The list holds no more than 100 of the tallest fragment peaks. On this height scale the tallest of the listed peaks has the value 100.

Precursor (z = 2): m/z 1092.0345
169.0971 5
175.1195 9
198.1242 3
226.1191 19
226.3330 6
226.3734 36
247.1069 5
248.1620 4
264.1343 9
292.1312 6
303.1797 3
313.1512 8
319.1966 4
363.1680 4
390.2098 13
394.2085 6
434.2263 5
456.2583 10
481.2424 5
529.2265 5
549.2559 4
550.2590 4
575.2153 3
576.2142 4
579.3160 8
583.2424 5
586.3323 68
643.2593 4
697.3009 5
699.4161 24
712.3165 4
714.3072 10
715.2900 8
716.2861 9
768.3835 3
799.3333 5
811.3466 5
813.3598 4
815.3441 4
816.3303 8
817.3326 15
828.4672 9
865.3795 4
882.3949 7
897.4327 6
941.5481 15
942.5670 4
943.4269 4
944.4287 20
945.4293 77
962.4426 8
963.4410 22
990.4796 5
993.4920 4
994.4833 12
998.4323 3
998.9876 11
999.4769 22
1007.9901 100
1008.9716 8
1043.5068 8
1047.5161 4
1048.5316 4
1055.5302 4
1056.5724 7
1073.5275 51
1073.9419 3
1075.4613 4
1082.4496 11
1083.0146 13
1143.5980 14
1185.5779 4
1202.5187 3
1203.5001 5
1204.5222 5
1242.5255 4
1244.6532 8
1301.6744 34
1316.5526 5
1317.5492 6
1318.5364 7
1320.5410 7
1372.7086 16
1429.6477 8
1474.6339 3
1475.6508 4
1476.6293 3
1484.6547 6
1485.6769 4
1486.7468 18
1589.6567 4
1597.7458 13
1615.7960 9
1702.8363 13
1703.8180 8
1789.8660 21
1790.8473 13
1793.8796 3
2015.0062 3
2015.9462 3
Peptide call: PAPQSSENAGTSDLELPVSQR (confidence 0.99)
Elemental formula: C90H147N27O36 | Calculated mass: 2182.0502 Da | Mass error: +1.9 ppm | Explained intensity: 49% | Backbone bonds with an ion: 18 of 20 | Protein match: Rho GTPase-activating protein 21 (ARHGAP21, Q5T5U3)
Peak labels: {"175.1195": "y1", "303.1797": "y2", "390.2098": "y3", "586.3323": "y5", "699.4161": "y6", "828.4672": "y7", "941.5481": "y8", "1056.5724": "y9", "1143.5980": "y10", "1244.6532": "y11", "1301.6744": "y12", "1372.7086": "y13", "1486.7468": "y14", "1615.7960": "y15", "1702.8363": "y16", "1789.8660": "y17", "1007.9901": "y19²⁺", "1043.5068": "y20²⁺", "169.0971": "b2", "394.2085": "b4", "481.2424": "b5", "882.3949": "b9", "1242.5255": "b13", "1484.6547": "b15", "1597.7458": "b16", "1793.8796": "b18", "998.9876": "y19-H2O²⁺", "999.4769": "y19-NH3²⁺", "550.2590": "b6-H2O", "865.3795": "b9-NH3", "1083.0146": "p-H2O²⁺", "198.1242": "int PQ-CO", "226.1191": "int PQ", "313.1512": "int PQS", "529.2265": "int PQSSE"}

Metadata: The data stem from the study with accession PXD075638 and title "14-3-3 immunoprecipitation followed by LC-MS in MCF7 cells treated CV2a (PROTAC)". Taxon: Homo sapiens. Conditions of this sample: strain: MCF7; material: cells; extract: pan-14-3-3 immunoprecipitation. The digestion used trypsin. Fragment spectra were generated by HCD and measured on Orbitrap Exploris 480.